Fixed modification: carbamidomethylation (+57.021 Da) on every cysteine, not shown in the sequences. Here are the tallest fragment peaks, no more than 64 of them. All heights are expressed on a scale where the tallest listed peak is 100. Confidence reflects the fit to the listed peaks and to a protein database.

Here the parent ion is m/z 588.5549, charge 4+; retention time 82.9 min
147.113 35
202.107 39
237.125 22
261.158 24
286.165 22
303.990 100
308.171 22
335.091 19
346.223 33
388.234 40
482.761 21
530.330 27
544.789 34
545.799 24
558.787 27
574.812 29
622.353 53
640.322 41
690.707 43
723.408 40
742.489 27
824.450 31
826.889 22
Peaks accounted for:
y5	622.353
b10^2	640.322
y6	723.408
y1	147.113
y7	824.450
b9^2	558.787
b3	308.171
Proposed peptide: AVHFIHQPWYFTTTYNVVK (very likely)
Modifications: none; Elemental formula: C115H159N27O27; Precursor mass error: +0.3 ppm; Intensity explained: 32%; Backbone bonds with an ion: 7 of 18; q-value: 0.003; Protein match: Cellular retinaldehyde-binding protein b (rlbp1b, Q6P027); Location: 237-255

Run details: Species of origin: Danio rerio. Outer segments isolated from dissected retinae, sucrose gradient enrichment, iST kit digestion (trypsin), iRT spike-in; nanoLC C18 (M-Class) on Q Exactive HF-X, DDA top20 HCD, label-free quantification. The digestion used trypsin. Fragmented using HCD.